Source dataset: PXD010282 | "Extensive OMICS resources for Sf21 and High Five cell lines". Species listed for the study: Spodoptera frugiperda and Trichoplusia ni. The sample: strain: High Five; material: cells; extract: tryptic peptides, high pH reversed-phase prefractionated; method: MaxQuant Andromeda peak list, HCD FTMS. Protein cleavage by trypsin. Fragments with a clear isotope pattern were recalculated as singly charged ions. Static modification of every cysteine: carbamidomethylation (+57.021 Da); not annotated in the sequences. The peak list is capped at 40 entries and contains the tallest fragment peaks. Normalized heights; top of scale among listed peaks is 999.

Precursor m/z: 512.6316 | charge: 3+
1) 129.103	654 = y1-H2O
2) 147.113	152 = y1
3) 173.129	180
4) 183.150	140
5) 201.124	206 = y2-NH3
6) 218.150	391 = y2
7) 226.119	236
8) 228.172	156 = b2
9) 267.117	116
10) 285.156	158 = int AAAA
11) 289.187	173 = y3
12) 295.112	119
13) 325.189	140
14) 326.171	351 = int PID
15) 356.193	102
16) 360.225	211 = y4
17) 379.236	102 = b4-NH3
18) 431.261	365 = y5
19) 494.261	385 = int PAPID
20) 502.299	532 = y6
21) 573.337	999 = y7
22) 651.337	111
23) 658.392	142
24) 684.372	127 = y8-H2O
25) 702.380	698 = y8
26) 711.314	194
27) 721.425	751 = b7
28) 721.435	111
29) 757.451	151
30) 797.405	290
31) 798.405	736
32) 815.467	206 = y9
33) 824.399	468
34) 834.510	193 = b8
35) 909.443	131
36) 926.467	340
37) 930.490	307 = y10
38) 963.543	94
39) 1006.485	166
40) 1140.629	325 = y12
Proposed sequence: VKPAPIDLEAAAAAAK
Estimated probability: 99%
Modified residues: none | Molecular formula: C69H118N18O21 | Monoisotopic mass: 1534.8719 Da | Share of listed intensity explained: 65% | Backbone bonds with an ion: 12 of 15 | Protein: serine--tRNA ligase (LOC113505465, A0A7E5WV00) | Organism: Trichoplusia ni | Order not shown by the fragments: V1-K2, P3-A4, P5-I6